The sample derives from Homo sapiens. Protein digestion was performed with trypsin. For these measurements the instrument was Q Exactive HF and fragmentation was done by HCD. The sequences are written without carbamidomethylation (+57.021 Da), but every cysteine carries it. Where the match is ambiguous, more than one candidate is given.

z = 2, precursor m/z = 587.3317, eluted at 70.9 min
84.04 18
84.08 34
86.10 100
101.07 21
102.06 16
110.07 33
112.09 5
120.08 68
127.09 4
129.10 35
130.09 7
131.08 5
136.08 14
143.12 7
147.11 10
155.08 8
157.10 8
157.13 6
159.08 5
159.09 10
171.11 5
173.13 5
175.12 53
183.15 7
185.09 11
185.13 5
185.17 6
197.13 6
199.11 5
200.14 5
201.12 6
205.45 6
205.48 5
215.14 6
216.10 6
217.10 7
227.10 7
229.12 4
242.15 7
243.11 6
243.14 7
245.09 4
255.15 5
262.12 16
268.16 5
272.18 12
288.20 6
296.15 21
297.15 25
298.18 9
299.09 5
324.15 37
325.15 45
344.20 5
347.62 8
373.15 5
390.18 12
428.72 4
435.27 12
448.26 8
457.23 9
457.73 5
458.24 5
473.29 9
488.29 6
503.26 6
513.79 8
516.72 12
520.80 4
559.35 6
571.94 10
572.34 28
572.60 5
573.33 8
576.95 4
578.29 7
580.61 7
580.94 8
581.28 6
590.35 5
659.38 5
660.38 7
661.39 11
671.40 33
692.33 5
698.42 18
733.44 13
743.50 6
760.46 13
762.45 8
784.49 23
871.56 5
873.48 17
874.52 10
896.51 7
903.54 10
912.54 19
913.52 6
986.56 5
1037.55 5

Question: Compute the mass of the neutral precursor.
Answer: The neutral mass is 1172.649 Da, from (m/z − 1.00728) × 2.

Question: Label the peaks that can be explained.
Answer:
  175.12 y1 +R
  288.20 y2 +L
  435.27 y3 +F
  671.40 y5 +VH
  784.49 y6 +L
  912.54 y7 +Q
  513.79 y8^2+ +N
  262.12 b2 +FN
  390.18 b3 +Q
  503.26 b4 +L
  448.26 y7-NH3^2+
  245.09 b2-NH3
  373.15 b3-NH3
  84.04 imm(Q-NH3)
  86.10 imm(L/I)
  101.07 imm(Q)
  110.07 imm(H)
  112.09 imm(R-NH3)
  120.08 imm(F)

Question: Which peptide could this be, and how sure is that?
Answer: FNQLVHFLR
Chance of being right: 99%

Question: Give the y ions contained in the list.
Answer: y1, y2, y3, y5, y6, y7 and y8.

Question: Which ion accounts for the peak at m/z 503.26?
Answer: The annotation at m/z 503.26 is b4, which stands for the first 4 residues (FNQL), charge 1+.

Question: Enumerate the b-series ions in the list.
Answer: b2, b3 and b4.

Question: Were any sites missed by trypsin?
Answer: No site was missed.